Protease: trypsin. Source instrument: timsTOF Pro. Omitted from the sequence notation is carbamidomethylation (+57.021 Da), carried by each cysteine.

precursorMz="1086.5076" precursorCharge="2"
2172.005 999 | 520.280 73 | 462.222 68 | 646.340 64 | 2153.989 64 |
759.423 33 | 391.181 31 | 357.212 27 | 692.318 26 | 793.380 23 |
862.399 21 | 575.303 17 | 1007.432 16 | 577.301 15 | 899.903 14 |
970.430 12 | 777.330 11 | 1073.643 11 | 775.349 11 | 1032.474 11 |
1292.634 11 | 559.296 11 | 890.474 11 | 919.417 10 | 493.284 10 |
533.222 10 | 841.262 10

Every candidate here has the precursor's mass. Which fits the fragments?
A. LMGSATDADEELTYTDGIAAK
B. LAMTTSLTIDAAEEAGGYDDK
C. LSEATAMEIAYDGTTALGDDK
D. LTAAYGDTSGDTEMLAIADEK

Chosen: D (LTAAYGDTSGDTEMLAIADEK). Matched b and y ions stand at 0 for A, 0 for B, 0 for C and 11 for D.

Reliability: 0.99
Identified fragments: 357.212: b4, 391.181: y3, 462.222: y4, 520.280: b5, 559.296: b6-H2O, 575.303: y5, 577.301: b6, 646.340: y6, 692.318: b7, 759.423: y7, 775.349: b8-H2O, 793.380: b8, 862.399: b9-H2O, 890.474: y8, 899.903: y17-NH3 2+, 919.417: b10-H2O, 970.430: y19-H2O 2+, 2172.005: precursor